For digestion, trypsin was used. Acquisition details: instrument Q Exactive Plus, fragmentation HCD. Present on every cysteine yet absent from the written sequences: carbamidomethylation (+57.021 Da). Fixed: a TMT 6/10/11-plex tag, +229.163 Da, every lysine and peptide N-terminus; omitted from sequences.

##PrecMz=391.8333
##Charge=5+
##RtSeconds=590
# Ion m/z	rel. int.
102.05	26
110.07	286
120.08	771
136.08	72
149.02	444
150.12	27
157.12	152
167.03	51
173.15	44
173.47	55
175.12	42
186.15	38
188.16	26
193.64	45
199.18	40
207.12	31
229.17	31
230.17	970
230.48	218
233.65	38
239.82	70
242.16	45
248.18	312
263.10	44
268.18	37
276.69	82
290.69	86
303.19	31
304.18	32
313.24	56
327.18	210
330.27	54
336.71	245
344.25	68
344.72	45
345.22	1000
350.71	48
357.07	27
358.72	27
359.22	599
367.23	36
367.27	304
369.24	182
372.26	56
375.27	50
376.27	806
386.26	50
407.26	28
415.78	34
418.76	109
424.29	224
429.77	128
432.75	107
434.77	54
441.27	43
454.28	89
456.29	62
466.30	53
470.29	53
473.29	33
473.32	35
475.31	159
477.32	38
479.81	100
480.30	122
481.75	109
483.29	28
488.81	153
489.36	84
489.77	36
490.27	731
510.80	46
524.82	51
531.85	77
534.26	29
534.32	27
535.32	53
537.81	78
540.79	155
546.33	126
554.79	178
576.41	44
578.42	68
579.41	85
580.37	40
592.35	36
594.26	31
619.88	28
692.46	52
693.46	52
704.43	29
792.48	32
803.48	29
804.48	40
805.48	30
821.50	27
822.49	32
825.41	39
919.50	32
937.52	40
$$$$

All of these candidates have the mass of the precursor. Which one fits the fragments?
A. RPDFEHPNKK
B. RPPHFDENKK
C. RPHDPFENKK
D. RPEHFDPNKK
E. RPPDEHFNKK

It's B: RPPHFDENKK.

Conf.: confident
What each peak is: E immonium (102.05); H immonium (110.07); F immonium (120.08); b1++ (193.64); cleaved tag (230.17); b2-NH3++ (233.65); b4+++ (239.82); b2++ (242.16); internal FD (263.10); b3++ (290.69); b6+++ (327.18); b4-NH3++ (350.71); b4++ (359.22); y2++ (367.27); y1 (376.27); y3-NH3++ (415.78); y3++ (424.29); b5++ (432.75); b2-NH3 (466.30); y4-H2O++ (479.81); y4-NH3++ (480.30); b6-NH3++ (481.75); y4++ (488.81); b6++ (490.27); y5-NH3++ (537.81); y5++ (546.33); b7++ (554.79); b3 (580.37); internal PPHFD (594.26)